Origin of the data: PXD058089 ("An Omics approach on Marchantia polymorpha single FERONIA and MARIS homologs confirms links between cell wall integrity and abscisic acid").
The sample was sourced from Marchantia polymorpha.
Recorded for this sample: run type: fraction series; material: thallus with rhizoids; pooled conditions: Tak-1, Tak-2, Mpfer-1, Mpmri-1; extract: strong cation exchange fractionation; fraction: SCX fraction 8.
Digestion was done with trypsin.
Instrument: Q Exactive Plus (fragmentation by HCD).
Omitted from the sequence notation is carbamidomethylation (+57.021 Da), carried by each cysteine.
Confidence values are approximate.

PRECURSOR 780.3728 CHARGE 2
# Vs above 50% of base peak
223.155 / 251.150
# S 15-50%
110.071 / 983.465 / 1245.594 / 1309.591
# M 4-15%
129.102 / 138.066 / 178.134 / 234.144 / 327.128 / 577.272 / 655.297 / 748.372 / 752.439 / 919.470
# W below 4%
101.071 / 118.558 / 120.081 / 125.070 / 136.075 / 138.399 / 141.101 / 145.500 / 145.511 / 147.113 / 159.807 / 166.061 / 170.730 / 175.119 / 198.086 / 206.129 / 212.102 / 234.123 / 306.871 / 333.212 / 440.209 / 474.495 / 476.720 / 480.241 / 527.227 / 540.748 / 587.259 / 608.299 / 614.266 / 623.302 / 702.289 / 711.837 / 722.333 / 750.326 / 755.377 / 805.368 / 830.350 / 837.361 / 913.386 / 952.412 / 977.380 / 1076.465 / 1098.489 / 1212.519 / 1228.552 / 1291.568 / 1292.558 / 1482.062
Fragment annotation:
| m/z | ion |
|---|---|
| 147.113 | y_1+ +K |
| 234.144 | y_2+ +S |
| 333.212 | y_3+ +V |
| 480.241 | y_4+ +M(ox) |
| 608.299 | y_5+ +Q |
| 755.377 | y_6+ +F |
| 983.465 | y_8+ +PM |
| 1098.489 | y_9+ +D |
| 1309.591 | y_11+ +PN |
| 655.297 | y_11++ |
| 711.837 | y_12++ +L |
| 251.150 | b_2+ +HL |
| 577.272 | b_5+ +PND |
| 805.368 | b_7+ +PM |
| 476.720 | b_8++ +F |
| 540.748 | b_9++ +Q |
| 614.266 | b_10++ +M(ox) |
| 129.102 | y_1-H2O+ |
| 919.470 | y_8-CH4SO+ |
| 1245.594 | y_11-CH4SO+ |
| 1291.568 | y_11-H2O+ |
| 1292.558 | y_11-NH3+ |
| 623.302 | y_11-CH4SO++ |
| 223.155 | a_2+ |
| 748.372 | parent-CH4SO++ |
| 212.102 | int(PN) |
| 327.128 | int(PND) |
| 702.289 | int(PNDPMF) |
| 750.326 | int(PMFQM(ox)V) |
| 101.071 | imm(Q) |
| 110.071 | imm(H) |
| 120.081 | imm(F) |
Putative peptide: HLPNDPMFQM(ox)VSK
Reliability: high, 99%
Formula: C68H106N18O20S2
Bond coverage: 10 of 12
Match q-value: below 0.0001
Taxon: Marchantia polymorpha